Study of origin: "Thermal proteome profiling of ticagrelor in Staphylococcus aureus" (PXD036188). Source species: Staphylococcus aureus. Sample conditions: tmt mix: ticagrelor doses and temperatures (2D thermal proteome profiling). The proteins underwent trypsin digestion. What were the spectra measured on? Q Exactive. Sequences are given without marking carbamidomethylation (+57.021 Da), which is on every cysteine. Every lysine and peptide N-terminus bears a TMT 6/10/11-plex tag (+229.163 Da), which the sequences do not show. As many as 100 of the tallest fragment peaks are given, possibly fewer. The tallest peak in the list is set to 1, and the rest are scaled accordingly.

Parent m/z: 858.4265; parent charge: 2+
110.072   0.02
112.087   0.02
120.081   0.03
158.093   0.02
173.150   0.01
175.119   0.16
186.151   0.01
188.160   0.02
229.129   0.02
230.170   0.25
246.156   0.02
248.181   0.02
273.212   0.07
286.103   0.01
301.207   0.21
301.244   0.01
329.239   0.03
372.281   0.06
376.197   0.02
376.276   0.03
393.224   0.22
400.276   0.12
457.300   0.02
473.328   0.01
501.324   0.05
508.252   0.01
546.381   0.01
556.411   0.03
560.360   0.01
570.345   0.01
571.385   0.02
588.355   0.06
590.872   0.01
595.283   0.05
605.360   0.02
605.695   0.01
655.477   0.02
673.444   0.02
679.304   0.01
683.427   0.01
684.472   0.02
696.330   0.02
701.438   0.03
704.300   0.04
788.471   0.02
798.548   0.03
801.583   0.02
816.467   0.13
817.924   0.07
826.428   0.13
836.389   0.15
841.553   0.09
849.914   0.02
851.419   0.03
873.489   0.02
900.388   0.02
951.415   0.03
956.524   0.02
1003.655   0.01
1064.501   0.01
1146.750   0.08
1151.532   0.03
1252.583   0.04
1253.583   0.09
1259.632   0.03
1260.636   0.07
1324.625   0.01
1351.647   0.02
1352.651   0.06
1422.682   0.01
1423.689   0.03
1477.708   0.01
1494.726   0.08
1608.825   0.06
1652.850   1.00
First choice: AVTSIDGM(+15.99)TSDFAR (almost certain, 99%)
Elemental formula: C69[13C]4H119N18[15N]O26S
Error: -0.8 ppm
Bonds covered: 13 of 13
Precursor neutral mass: 1714.838 Da
Order not shown by the fragments: none
What each peak is: 175.12 [y(1)]; 246.16 [y(2)]; 393.22 [y(3)]; 508.25 [y(4)]; 595.28 [y(5)]; 696.33 [y(6)]; 900.39 [y(8)]; 301.21 [b(1)]; 400.28 [b(2)]; 501.32 [b(3)]; 588.36 [b(4)]; 701.44 [b(5)]; 816.47 [b(6)]; 873.49 [b(7)]; 158.09 [y(1)-NH3]; 229.13 [y(2)-NH3]; 376.20 [y(3)-NH3]; 679.30 [y(6)-NH3]; 836.39 [y(8)-CH4SO]; 951.42 [y(9)-CH4SO]; 1064.50 [y(10)-CH4SO]; 1151.53 [y(11)-CH4SO]; 1252.58 [y(12)-CH4SO]; 1351.65 [y(13)-CH4SO]; 570.35 [b(4)-H2O]; 683.43 [b(5)-H2O]; 956.52 [b(8)-CH4SO]; 1259.63 [b(11)-CH4SO]; 273.21 [a(1)]; 372.28 [a(2)]; 473.33 [a(3)]; 560.36 [a(4)]; 673.44 [a(5)]; 788.47 [a(6)]; 826.43 [p-CH4SO++]; 849.91 [p-NH3++]; 112.09 [immonium R-NH3]; 120.08 [immonium F]; 230.17 [intact tag]